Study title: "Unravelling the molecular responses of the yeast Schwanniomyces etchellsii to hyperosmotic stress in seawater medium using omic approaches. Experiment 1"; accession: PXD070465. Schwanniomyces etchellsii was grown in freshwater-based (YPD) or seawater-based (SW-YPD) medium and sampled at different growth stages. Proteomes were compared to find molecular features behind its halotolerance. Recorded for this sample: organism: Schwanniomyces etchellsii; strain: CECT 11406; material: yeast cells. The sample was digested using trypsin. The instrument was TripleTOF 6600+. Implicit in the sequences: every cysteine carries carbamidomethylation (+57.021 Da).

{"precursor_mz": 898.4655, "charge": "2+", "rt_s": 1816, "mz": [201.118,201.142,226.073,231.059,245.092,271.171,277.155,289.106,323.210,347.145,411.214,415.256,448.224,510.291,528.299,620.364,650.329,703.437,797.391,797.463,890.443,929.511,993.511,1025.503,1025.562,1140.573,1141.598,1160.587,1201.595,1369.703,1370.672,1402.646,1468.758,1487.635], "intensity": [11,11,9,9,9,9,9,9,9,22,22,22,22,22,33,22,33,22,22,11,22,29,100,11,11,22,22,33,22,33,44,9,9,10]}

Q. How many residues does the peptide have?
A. 16 residues.

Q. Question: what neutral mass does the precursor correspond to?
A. 1794.916 Da, obtained as 2 × (m/z − 1.00728).

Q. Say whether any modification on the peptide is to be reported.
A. The answer is yes: oxidation on M14.

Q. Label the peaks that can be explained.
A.
ion	m/z
y_4	448.224
y_6	650.329
y_7	797.391
y_9	993.511
y_10	1140.573
y_12	1369.703
y_13	1468.758
b_5	528.299
y_9-CH4SO	929.511
b_5-H2O	510.291

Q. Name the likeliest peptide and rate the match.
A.
#1 LVDVTQFPVFTTPM(+15.99)GK	confident, 99%

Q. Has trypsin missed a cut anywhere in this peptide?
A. There are none.